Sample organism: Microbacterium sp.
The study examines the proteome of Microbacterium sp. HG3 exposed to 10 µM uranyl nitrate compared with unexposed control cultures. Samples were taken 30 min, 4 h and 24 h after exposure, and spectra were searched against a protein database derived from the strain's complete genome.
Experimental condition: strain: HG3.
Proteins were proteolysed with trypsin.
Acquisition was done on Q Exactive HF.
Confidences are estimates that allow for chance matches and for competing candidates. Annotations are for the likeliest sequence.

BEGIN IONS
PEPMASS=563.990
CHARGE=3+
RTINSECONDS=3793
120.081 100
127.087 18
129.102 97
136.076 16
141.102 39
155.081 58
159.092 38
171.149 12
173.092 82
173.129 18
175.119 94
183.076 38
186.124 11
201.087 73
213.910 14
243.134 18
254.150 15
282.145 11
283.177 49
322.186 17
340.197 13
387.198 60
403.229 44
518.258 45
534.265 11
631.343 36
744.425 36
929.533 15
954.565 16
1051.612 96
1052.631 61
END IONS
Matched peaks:
internal-GP-CO 127.087
internal-GP 155.081
a2 173.092
y1 175.119
b2-H2O 183.076
internal-GK 186.124
b2 201.087
internal-VGP 254.150
b3-H2O 282.145
internal-PGK 283.177
internal-GPGK 340.197
y3 403.229
y4 518.258
y5 631.343
y6 744.425
y8 954.565
y9 1051.612
Plausible peptides: {"EAVGPGKPPILIDIDR": "99%"}
Modifications: none
Calculated mass: 1688.9461 Da
Bond coverage: 8 of 15
Measured neutral mass: 1688.948 Da
Residues the ladder does not order: E1-A2, V3-K7, P9-I10, I14-D15